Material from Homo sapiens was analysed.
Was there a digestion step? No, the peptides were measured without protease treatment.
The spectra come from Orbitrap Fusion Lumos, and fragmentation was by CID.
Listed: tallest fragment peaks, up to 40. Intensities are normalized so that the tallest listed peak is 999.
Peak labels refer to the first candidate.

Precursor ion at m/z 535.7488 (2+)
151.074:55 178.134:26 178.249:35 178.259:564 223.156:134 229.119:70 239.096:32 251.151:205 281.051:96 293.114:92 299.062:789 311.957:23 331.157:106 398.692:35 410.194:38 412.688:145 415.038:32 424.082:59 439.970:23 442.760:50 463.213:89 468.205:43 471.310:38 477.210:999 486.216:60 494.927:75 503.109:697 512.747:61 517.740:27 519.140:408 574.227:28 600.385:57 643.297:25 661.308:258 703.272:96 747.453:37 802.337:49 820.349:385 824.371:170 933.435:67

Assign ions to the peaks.
410.194 y3 +YEV
820.349 y7
933.435 y8 +I
251.151 b2 +HI
661.308 b6
331.157 b6++
824.371 b7 +Y
412.688 b7++
477.210 b8++ +E
229.119 y2-H2O
802.337 y7-H2O
643.297 b6-H2O
468.205 b8-H2O++
223.156 a2
293.114 int. YE

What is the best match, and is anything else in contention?
HIGSEHYEV 99%

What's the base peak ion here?
The signal at m/z 477.210 corresponds to b8++, namely the first 8 residues (HIGSEHYE), charge 2+.

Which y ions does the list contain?
y3, y7 and y8.

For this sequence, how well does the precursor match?
Calculated m/z: 535.7487; error: +0.2 ppm.

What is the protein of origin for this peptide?
Asparagine synthetase [glutamine-hydrolyzing] (ASNS, P08243), residues 305 to 313.